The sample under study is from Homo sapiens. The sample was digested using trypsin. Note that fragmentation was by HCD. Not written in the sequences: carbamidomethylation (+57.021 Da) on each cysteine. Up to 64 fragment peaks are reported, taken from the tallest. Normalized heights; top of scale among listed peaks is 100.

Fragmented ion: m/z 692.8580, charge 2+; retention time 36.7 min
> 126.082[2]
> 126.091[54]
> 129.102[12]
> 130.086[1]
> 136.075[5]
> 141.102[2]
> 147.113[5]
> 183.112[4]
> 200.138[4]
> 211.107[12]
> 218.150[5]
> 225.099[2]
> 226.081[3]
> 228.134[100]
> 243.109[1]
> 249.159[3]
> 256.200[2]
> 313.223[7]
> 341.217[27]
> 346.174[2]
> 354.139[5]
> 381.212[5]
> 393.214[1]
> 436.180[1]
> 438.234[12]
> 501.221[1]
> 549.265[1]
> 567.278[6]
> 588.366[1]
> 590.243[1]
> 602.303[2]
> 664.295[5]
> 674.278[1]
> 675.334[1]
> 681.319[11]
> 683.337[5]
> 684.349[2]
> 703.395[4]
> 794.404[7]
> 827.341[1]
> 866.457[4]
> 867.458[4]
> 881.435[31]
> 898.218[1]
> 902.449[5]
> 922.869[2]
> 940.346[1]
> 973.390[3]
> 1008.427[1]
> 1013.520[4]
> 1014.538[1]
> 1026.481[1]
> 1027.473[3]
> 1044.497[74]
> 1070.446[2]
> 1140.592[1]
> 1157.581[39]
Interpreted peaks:
- y(1), 147.113
- y(2), 218.150
- y(3), 381.212
- y(4), 438.234
- y(5), 567.278
- y(6), 681.319
- y(7), 794.404
- y(8), 881.435
- y(9), 1044.497
- y(10), 1157.581
- b(2), 228.134
- b(3), 341.217
- y(1)-H2O, 129.102
- y(1)-NH3, 130.086
- y(5)-H2O, 549.265
- y(6)-NH3, 664.295
- y(9)-H2O, 1026.481
- y(9)-NH3, 1027.473
- b(2)-NH3, 211.107
- a(2), 200.138
- a(3), 313.223
- prec-NH3^2, 684.349
- Y immonium, 136.075
Candidate sequences:
* [Acetyl]-GKIYSLNEGYAK: 0.95
Modifications: acetylation on the N-terminus
Molecular formula: C63H97N15O20
Source protein: Fructose-1,6-bisphosphatase isozyme 2 (FBP2, O00757)
Precursor neutral mass: 1383.701 Da
Order not shown by the fragments: G1-K2